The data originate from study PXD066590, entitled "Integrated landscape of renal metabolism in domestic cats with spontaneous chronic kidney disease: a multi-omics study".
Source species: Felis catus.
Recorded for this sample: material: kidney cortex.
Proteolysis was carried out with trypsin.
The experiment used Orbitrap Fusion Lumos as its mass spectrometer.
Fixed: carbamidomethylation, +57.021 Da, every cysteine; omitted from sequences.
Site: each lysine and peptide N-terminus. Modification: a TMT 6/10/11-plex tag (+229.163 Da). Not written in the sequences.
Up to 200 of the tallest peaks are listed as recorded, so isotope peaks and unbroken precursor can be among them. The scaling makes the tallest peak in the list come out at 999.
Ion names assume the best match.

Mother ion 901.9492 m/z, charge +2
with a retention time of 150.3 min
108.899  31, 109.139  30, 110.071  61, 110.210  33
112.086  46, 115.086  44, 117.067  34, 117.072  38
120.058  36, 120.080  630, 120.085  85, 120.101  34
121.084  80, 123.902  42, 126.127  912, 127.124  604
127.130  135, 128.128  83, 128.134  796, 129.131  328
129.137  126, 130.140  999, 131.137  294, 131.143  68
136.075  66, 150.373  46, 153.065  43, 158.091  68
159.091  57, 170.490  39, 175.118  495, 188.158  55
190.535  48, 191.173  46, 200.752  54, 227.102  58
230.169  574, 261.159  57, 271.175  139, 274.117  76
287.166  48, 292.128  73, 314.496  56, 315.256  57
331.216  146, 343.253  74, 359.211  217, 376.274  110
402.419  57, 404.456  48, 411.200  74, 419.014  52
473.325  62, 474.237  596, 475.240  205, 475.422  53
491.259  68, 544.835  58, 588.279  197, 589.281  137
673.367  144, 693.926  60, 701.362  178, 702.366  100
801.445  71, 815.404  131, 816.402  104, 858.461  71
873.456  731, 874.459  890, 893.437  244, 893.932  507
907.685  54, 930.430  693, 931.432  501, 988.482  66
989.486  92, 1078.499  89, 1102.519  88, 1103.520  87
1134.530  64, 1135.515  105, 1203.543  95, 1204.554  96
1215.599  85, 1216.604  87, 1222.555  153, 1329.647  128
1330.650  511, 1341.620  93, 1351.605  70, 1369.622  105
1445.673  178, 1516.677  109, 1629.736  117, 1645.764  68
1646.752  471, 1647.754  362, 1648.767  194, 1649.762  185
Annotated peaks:
reporter ion: 130.140
reporter ion: 126.127
reporter ion: 128.134
y7: 873.456
b6: 930.430
imm F: 120.080
reporter ion: 127.124
b2: 474.237
tag ion: 230.169
p-NH3++ isotope: 893.932
b6 isotope: 931.432
y1: 175.118
reporter ion: 129.131
reporter ion: 131.137
p-NH3++: 893.437
b1: 359.211
b2 isotope: 475.240
b3: 588.279
b4: 701.362
a1: 331.216
a4: 673.367
y2-NH3: 271.175
b3 isotope: 589.281
reporter ion: 127.130
b5: 815.404
y11: 1329.647
reporter ion: 129.137
b5 isotope: 816.402
b4 isotope: 702.366
b9-H2O isotope: 1204.554
b9-H2O: 1203.543
y9: 1102.519
y10 isotope: 1216.604
y9 isotope: 1103.520
y10: 1215.599
reporter ion: 128.128
imm F isotope: 121.084
internal FGS-H2O: 274.117
internal FGS: 292.128
y1-NH3: 158.091
reporter ion: 131.143
y8: 988.482
internal FL: 261.159
imm R-NH3: 112.086
Proposed sequence: EDNLNDFGSFFLR (confidence 0.99)
Modified residues: only the fixed ones
Error: +0.0 ppm
Share of listed intensity explained: 67%
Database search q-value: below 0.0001
Species: Felis catus
Order not shown by the fragments: F7-L12